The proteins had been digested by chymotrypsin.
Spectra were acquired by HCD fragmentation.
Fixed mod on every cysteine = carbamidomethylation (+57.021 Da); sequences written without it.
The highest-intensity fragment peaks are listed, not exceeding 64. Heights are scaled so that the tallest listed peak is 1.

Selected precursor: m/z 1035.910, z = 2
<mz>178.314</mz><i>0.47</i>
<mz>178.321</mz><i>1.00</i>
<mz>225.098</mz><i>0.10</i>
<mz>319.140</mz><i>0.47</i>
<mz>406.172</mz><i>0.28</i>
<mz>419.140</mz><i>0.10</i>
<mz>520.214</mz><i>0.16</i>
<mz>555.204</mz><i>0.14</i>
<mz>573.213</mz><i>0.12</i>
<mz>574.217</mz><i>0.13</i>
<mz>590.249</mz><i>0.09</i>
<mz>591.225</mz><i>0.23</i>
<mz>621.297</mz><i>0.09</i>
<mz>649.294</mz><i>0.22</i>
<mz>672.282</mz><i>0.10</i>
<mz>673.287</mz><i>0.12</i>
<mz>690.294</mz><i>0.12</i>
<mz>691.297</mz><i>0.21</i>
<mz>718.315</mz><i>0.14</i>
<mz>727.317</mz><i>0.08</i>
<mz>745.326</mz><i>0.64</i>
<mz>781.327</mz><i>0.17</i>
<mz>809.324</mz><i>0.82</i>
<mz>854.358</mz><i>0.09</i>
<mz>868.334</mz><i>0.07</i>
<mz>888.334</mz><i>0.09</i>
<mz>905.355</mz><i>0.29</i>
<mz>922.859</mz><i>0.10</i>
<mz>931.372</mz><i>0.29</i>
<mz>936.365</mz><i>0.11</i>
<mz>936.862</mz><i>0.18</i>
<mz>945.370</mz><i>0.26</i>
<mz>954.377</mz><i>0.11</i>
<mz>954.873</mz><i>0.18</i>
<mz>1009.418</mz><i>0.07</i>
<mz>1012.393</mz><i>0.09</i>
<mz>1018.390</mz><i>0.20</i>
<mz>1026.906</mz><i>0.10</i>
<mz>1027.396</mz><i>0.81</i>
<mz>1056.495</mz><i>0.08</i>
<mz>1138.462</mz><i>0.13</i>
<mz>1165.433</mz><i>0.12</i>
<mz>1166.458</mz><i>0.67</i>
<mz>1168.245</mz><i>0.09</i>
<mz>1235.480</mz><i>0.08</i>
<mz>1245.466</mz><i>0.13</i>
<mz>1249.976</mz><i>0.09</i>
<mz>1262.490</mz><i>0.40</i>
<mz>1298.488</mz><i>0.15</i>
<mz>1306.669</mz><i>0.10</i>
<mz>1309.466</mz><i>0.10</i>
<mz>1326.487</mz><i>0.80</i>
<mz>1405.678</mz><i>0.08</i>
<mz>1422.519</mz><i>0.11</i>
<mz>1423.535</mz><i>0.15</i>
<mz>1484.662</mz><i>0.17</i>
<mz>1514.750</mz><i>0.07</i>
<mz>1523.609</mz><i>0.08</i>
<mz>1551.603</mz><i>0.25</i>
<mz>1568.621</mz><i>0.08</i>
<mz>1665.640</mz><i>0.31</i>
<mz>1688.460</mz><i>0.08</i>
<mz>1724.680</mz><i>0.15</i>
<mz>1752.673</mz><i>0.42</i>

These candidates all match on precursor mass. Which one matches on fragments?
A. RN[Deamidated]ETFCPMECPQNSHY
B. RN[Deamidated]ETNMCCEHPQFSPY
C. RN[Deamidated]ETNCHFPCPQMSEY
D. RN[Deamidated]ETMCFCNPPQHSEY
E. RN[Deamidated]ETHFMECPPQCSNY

A, namely RN[Deamidated]ETFCPMECPQNSHY. Per candidate, the matched b and y ions number 17 for A, 1 for B, 1 for C, 1 for D and 2 for E.

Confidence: fairly high, 95%
Fragment matches: 225.098: internal SH; 319.140: y2; 406.172: y3; 520.214: y4; 574.217: y9-H2O++; 621.297: a5; 649.294: b5; 727.317: y6-H2O; 745.326: y6; 781.327: a6; 809.324: b6; 868.334: b14-NH3++; 888.334: y7-NH3; 905.355: y7; 936.365: b15-H2O++; 936.862: b15-NH3++; 945.370: b15++; 1026.906: p-H2O++; 1027.396: p-NH3++; 1138.462: a9; 1165.433: y9; 1166.458: b9; 1245.466: y10-NH3; 1262.490: y10; 1298.488: a10; 1309.466: b10-NH3; 1326.487: b10; 1422.519: y11; 1423.535: b11; 1523.609: a12; 1551.603: b12; 1665.640: b13; 1724.680: a14; 1752.673: b14